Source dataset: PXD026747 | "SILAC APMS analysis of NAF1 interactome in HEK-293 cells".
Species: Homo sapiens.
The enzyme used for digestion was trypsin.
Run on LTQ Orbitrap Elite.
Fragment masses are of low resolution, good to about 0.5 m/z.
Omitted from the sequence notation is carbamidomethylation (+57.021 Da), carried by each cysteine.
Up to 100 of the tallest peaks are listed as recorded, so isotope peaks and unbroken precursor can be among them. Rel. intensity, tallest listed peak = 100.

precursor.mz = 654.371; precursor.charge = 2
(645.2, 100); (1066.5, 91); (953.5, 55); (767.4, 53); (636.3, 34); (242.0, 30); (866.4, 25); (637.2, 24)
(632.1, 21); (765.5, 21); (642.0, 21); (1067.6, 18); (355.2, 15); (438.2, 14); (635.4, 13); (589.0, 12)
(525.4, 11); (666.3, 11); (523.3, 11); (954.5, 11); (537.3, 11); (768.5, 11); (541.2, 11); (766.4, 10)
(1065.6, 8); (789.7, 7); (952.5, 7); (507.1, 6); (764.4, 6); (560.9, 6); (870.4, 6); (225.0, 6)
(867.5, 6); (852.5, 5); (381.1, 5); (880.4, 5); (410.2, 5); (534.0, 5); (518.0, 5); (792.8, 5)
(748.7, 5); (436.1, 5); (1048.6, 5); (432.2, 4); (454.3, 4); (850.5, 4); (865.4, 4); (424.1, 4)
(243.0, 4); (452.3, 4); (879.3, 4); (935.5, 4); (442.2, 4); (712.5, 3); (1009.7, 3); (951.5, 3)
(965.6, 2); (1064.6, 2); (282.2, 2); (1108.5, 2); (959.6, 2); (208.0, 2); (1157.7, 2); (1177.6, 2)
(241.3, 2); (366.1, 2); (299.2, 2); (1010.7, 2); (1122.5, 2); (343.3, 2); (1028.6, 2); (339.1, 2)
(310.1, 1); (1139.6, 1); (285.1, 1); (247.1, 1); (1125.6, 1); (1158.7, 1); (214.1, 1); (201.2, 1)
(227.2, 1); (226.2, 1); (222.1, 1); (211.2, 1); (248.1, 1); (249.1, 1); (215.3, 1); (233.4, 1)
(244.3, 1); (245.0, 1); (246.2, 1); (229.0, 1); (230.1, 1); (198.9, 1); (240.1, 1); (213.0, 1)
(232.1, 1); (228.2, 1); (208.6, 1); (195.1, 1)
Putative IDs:
- LQLSVTEVGTEK[Label:2H(4)] [0.99]
Mods: a SILAC label on K12 | Molecular formula: C56H94[2H]4N14O21 | Bonds covered: 8 of 11 | Protein match: Afadin (AFDN, P55196) | Species: Homo sapiens | Neutral mass: 1306.727 Da | Stretches of unproven order: L1-Q2, T10-K12
Annotated peaks:
b(2)-NH3 225.0
b(2) 242.0
b(3) 355.2
y(3) 381.1
y(4) 438.2
b(4) 442.2
b(5)-H2O 523.3
y(5) 537.3
b(5) 541.2
y(11)-H2O²⁺ 589.0
precursor-H2O²⁺ 645.2
y(6) 666.3
y(7) 767.4
y(7) M+1 768.5
b(8)-H2O 852.5
y(8) 866.4
y(8) M+1 867.5
b(8) 870.4
y(9)-H2O 935.5
y(9) 953.5
y(9) M+1 954.5
y(10)-H2O 1048.6
y(10) 1066.5
y(10) M+1 1067.6